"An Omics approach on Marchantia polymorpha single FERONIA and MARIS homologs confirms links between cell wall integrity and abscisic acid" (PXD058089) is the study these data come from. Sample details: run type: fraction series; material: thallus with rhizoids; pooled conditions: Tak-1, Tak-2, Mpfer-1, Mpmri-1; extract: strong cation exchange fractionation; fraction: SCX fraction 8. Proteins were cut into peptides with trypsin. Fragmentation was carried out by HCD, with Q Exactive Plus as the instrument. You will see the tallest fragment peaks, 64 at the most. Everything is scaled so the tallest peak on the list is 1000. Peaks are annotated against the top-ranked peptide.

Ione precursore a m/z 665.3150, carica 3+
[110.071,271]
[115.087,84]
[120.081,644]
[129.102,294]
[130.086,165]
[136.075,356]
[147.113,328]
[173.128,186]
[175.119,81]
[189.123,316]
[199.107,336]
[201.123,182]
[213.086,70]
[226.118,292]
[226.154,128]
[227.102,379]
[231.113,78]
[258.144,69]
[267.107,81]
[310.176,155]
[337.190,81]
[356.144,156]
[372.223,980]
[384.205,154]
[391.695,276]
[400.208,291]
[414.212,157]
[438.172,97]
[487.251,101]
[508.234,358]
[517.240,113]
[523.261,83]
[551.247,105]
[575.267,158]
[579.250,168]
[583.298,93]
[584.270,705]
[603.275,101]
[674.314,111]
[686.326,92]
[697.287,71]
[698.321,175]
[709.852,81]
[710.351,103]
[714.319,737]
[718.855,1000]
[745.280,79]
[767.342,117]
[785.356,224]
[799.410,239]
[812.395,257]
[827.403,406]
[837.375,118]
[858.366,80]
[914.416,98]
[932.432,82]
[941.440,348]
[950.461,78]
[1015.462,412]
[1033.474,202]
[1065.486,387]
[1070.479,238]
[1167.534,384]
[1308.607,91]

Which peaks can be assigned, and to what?
y1 = 147.113; y2 = 310.176; y6 = 812.395; y7 = 941.440; y8 = 1070.479; y9 = 1167.534; y9^2+ = 584.270; b3 = 414.212; b6 = 714.319; b7 = 827.403; y1-H2O = 129.102; y1-NH3 = 130.086; y9-H2O^2+ = 575.267; b6-NH3 = 697.287; a6 = 686.326; a7 = 799.410; int PEE = 356.144; int HENG = 438.172; int PEETC[+57.0215]Q = 745.280; H immonium = 110.071; Y immonium = 136.075

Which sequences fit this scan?
YIHENGIPEETC[+57.0215]QLYK, probability 99%